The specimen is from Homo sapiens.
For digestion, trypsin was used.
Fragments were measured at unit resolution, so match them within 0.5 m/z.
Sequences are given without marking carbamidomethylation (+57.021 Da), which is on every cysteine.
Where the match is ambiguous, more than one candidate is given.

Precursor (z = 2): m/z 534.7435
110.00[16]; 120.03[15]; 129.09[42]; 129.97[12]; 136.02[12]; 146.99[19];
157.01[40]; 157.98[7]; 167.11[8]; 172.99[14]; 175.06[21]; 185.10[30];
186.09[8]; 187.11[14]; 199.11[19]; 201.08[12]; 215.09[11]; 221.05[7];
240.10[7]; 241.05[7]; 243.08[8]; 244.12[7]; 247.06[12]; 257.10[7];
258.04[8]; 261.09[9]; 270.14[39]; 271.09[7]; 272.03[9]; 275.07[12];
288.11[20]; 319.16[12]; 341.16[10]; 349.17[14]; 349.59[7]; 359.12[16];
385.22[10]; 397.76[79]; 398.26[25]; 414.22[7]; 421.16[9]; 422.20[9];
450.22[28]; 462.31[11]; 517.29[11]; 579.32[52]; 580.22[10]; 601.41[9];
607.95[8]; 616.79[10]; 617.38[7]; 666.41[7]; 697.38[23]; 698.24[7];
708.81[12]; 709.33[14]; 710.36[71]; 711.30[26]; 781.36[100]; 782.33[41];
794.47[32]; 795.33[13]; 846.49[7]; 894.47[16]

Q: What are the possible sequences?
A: SSIAMEMSGR
Match confidence: almost certain

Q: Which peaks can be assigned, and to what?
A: y3+ at 319.16 | y4+ at 450.22 | y5+ at 579.32 | y6+ at 710.36 | y7+ at 781.36 | b3+ at 288.11 | b4+ at 359.12 | y2-NH3+ at 215.09 | b3-H2O+ at 270.14 | b4-H2O+ at 341.16 | b6-H2O+ at 601.41 | a2+ at 146.99 | b2-H2O+ or y1-H2O+ at 157.01 | b2+ or y1+ at 175.06 | y8+ or b9+ at 894.47 | y5+ 13C at 580.22 | y6+ 13C at 711.30 | y7+ 13C at 782.33